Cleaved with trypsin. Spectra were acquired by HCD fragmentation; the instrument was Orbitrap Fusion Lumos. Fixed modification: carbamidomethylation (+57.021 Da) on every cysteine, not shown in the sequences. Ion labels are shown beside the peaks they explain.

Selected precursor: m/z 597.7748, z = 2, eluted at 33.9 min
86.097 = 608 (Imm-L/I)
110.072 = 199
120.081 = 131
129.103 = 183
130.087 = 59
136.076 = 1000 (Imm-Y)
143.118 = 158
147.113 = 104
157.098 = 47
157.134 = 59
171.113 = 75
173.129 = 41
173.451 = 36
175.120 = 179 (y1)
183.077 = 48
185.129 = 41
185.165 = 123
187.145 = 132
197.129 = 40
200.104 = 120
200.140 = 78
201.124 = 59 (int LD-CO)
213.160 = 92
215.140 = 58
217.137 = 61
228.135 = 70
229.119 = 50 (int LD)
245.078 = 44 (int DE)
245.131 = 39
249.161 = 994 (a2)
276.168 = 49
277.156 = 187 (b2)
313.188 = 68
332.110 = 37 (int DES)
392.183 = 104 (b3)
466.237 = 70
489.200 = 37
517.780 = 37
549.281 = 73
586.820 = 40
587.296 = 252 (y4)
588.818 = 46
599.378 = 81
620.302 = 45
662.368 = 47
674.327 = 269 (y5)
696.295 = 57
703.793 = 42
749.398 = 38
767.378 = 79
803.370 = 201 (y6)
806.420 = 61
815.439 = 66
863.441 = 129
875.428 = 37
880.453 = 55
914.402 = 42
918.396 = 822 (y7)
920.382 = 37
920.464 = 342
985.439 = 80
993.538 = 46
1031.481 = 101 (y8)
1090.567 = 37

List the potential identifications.
YLDESPWER
Estimated confidence: very high

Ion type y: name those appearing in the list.
y1, y4, y5, y6, y7 and y8.